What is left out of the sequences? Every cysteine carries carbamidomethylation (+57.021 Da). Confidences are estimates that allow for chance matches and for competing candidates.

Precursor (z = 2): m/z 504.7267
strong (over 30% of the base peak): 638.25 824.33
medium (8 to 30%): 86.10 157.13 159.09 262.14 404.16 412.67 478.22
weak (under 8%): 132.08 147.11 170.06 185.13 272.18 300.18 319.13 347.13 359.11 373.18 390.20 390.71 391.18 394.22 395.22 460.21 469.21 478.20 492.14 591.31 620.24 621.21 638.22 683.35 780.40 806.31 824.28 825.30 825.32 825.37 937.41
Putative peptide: ALWCSEDK (0.99)
Modifications: only the fixed ones | Calculated monoisotopic mass: 1007.4382 Da | Share of listed intensity explained: 79% | Protein match: Serine-threonine kinase receptor-associated protein (STRAP, Q9Y3F4) | Position in protein: 149-156 | Organism: Homo sapiens | Precursor neutral mass: 1007.439 Da | Residues whose order the peaks leave open: none
Labelled peaks: imm(L/I) (86.10); y1 (147.11); a2 (157.13); imm(W) (159.09); b2 (185.13); y2 (262.14); y3-H2O (373.18); y3 (391.18); y6-NH3(2+) (404.16); y6(2+) (412.67); y4-H2O (460.21); y7(2+) (469.21); y4 (478.22); int. CSED (492.14); y5-H2O (620.24); y5-NH3 (621.21); y5 (638.25); y6-H2O (806.31); y6 (824.33); y7 (937.41)

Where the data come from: The sample was prepared from Homo sapiens. Deep one-shot shotgun proteome profiling of an adult human dermal fibroblast cell line using a two-meter monolithic silica C18 capillary column without prefractionation. Triplicate measurements were merged to build a customised protein database for a project on iPS cells. Tryptic digest of 4 µg cell lysate injected directly on a 2 m, 100 µm i.d. monolithic silica C18 capillary column; 8 h gradient at 500 nL/min; TripleTOF 5600; UniProt search, 1% FDR. Proteolysis: trypsin. MS instrument: TripleTOF 5600.